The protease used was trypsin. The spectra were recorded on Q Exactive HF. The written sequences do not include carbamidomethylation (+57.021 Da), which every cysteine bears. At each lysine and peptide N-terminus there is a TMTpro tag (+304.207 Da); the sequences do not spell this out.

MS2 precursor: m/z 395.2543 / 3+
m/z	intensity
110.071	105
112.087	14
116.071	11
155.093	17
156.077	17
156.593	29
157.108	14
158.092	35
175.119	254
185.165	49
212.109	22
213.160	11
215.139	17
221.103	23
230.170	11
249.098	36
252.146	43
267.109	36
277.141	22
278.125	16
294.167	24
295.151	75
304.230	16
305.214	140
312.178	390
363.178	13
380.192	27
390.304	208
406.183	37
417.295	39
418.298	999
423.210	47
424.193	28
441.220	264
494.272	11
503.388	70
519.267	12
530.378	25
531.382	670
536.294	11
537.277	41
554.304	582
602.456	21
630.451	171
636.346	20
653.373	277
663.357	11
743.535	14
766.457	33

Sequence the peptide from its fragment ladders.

The 3+ precursor ion, m/z 395.2543, has neutral mass 1182.741 Da.

Stepping through the y ions from the C-terminus, beginning from water plus a proton (19.018):
y1 175.119: +156.101 = R
y2 312.178: +137.059 = H
y3 441.220: +129.042 = E
y4 554.304: +113.084 = L/I
y5 653.373: +99.069 = V
y6 766.457: +113.084 = L/I
Step from the last y ion to MH+: 417.29 = L/I with the terminal +304.21

b ions, from the N-terminus, starting at a proton (1.007):
b1 418.298: +417.291 = L/I with the terminal +304.21
b2 531.382: +113.084 = L/I
b3 630.451: +99.069 = V
b4 743.535: +113.084 = L/I
Interval from the last b ion to the full peptide (MH+ less H2O): 422.20 = an unresolved gap

LIVLEHR, calculated mass 1182.741 Da, is the peptide that was matched. Telling L from I takes more than these masses.

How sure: very strong
Peaks accounted for: 418.298 [b1], 531.382 [b2], 554.304 [y4], 312.178 [y2], 653.373 [y5], 441.220 [y3], 175.119 [y1], 390.304 [a1], 630.451 [b3], 305.214 [cleaved tag], 110.071 [immonium H], 295.151 [y2-NH3], 503.388 [a2], 185.165 [internal IV-CO], 423.210 [y3-H2O], 537.277 [y4-NH3], 249.098 [internal EH-H2O], 267.109 [internal EH], 158.092 [y1-NH3], 766.457 [y6], 156.593 [y2²⁺], 424.193 [y3-NH3], 380.192 [internal LEH], 294.167 [y2-H2O], 212.109 [y3-H2O²⁺], 602.456 [a3], 636.346 [y5-NH3], 112.087 [immonium R-NH3], 743.535 [b4], 157.108 [y1-H2O], 213.160 [internal IV], 536.294 [y4-H2O]